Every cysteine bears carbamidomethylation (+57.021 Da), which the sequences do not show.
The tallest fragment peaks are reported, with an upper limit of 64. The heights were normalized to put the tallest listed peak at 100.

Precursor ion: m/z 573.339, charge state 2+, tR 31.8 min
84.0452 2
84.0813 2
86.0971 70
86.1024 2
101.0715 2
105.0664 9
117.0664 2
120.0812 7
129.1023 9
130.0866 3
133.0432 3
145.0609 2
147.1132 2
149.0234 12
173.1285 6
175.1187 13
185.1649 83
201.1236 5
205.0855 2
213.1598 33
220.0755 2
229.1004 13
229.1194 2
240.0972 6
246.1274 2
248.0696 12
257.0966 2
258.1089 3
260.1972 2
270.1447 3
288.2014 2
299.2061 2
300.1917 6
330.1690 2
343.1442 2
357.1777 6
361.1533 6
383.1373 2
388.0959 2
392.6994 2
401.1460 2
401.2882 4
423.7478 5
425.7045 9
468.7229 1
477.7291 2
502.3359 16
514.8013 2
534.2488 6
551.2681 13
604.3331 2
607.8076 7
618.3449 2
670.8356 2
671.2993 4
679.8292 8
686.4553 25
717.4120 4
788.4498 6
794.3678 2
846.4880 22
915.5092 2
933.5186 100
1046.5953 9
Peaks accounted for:
175.1187,y(1)
288.2014,y(2)
401.2882,y(3)
502.3359,y(4)
686.4553,y(6)
846.4880,y(7)
423.7478,y(7)(2+)
933.5186,y(8)
1046.5953,y(9)
213.1598,b(2)
300.1917,b(3)
915.5092,y(8)-H2O
514.8013,y(9)-H2O(2+)
185.1649,a(2)
173.1285,LS-CO internal
201.1236,LS internal
220.0755,SC-CO internal
248.0696,SC internal
343.1442,LSC-H2O internal
361.1533,LSC internal
86.0971,Imm-L/I
133.0432,Imm-C(cam)
Sequence: VLSCLATLLR (prob. 99%)
PTMs: only the fixed ones
Explained intensity: 71%
From protein: RRP12-like protein (RRP12, Q5JTH9)
Species: Homo sapiens
Order not shown by the fragments: L5-A6

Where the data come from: The analysed material came from Homo sapiens. Cells lysed in 8 M urea, 50 mM NH4HCO3 and 5 mM IAA; sequential Lys-C/trypsin in-solution digestion; C18 Sep-Pak cleanup; 24 fractions; LC-MS/MS on Q Exactive; Mascot search against Swiss-Prot. The sample: run type: fraction series; strain: Hep3B; material: cells; health: hepatocellular carcinoma; method: Q Exactive, data-dependent LC-MS/MS; fraction: fraction 23. The data were collected using HCD fragmentation.